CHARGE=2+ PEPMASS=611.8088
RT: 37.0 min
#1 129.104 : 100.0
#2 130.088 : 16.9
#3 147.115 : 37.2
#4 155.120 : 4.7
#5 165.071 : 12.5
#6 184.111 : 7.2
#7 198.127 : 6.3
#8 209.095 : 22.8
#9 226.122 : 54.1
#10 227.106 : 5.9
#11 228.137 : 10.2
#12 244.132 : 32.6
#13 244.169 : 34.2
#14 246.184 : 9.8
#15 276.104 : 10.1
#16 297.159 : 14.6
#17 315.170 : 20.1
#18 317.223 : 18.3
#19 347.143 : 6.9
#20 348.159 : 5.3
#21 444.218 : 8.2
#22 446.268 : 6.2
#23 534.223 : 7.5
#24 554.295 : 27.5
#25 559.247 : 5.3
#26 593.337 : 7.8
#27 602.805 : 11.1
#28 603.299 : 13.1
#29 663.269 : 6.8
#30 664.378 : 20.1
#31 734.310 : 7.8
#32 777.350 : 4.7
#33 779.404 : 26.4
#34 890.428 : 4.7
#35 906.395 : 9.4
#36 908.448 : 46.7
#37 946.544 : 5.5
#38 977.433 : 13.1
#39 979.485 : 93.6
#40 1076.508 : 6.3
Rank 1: DKAEDAFEAVK - 99%
PTMs: none; Molecular formula: C53H83N13O20; Precursor error: +12.5 ppm; Share of listed intensity explained: 81%; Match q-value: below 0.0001; Neutral mass: 1221.603 Da
Ion assignments: 147.115 (y1 +K); 246.184 (y2 +V); 317.223 (y3 +A); 446.268 (y4 +E); 593.337 (y5 +F); 664.378 (y6 +A); 779.404 (y7 +D); 908.448 (y8 +E); 979.485 (y9 +A); 554.295 (y10^2+ +K); 244.132 (b2 +DK); 315.170 (b3 +A); 444.218 (b4 +E); 559.247 (b5 +D); 777.350 (b7 +AF); 906.395 (b8 +E); 977.433 (b9 +A); 1076.508 (b10 +V); 129.104 (y1-H2O); 130.088 (y1-NH3); 226.122 (b2-H2O); 227.106 (b2-NH3); 297.159 (b3-H2O); 602.805 (prec-H2O^2+); 603.299 (prec-NH3^2+); 348.159 (internal AFE)

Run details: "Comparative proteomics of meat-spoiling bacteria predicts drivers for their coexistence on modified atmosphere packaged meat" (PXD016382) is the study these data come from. Cleavage enzyme: trypsin. The fragmentation method was HCD, and the measurements were made on Q Exactive HF-X.